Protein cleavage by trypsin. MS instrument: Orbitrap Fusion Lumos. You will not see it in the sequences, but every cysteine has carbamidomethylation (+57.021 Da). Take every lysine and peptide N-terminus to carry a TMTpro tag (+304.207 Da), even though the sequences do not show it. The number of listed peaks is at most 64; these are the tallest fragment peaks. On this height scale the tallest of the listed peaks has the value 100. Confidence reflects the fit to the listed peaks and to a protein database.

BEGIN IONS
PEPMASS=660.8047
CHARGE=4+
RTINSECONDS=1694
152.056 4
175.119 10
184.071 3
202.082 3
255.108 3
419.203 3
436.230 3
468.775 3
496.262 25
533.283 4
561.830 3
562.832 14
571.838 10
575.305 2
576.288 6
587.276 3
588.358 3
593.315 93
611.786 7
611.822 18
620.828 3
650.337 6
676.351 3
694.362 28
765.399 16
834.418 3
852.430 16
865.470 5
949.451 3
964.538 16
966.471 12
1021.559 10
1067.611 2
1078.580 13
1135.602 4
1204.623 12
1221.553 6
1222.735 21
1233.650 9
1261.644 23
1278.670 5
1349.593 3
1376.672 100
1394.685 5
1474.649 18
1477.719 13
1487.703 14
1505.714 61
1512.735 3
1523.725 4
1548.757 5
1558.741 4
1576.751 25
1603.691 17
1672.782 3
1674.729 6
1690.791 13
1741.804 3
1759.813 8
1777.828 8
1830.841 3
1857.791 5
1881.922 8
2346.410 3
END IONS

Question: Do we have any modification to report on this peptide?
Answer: Yes, it bears phosphorylation on S10.

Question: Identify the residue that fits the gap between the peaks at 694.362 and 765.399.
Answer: The observed gap, 71.037, agrees with the residue mass of alanine (A), 71.037.

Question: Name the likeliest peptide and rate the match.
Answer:
* RESSTVGGGS[+79.9663]GDEANSATPPSHR (99%)

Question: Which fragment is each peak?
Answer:
175.119,y1+
184.071,internal NS-H2O
202.082,internal NS
419.203,internal PPSH
496.262,y4+
575.305,y5-H2O+
576.288,y5-NH3+
593.315,y5+
676.351,y6-H2O+
694.362,y6+
765.399,y7+
834.418,y8-H2O+
852.430,y8+
865.470,b5+
949.451,y9-NH3+
964.538,b6+
966.471,y9+
1021.559,b7+
1078.580,b8+
1135.602,b9+
1204.623,b10-H3PO4+
1261.644,b11-H3PO4+
1376.672,b12-H3PO4+
1474.649,b12+
1505.714,b13-H3PO4+
1576.751,b14-H3PO4+
1603.691,b13+
1674.729,b14+
1690.791,b15-H3PO4+
1777.828,b16-H3PO4+
1857.791,b16-H2O+

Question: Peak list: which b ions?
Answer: b5, b6, b7, b8, b9, b12, b13 and b14.